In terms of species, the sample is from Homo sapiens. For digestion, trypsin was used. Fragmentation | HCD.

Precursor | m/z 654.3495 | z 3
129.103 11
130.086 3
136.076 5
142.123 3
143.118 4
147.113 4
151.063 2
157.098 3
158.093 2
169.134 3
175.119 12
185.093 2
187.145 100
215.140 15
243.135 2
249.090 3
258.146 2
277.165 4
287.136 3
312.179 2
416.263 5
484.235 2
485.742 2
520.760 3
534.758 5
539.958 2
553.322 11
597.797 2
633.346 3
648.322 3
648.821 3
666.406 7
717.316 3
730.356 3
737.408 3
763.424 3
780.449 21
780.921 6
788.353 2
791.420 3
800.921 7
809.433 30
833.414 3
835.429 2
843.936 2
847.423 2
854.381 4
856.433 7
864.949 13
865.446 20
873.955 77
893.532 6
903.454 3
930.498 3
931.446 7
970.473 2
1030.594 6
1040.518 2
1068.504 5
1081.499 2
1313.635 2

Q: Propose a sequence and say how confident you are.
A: TIEGSGRTEHINIHQLR [confident, 99%]

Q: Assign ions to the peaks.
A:
158.093,y1-NH3+
175.119,y1+
187.145,a2+
215.140,b2+
243.135,int IE
277.165,y4++
416.263,y3+
534.758,b10++
539.958,y14+++
553.322,y4+
648.322,b12++
648.821,b12++ isotope
666.406,y5+
737.408,y12++
763.424,y6-NH3+
780.449,y6+
780.921,y13++
800.921,y14-NH3++
809.433,y14++
864.949,y15-H2O++
865.446,y15-NH3++
873.955,y15++
893.532,y7+
903.454,a9+
930.498,y16++
931.446,b9+
1030.594,y8+
1040.518,a10+
1068.504,b10+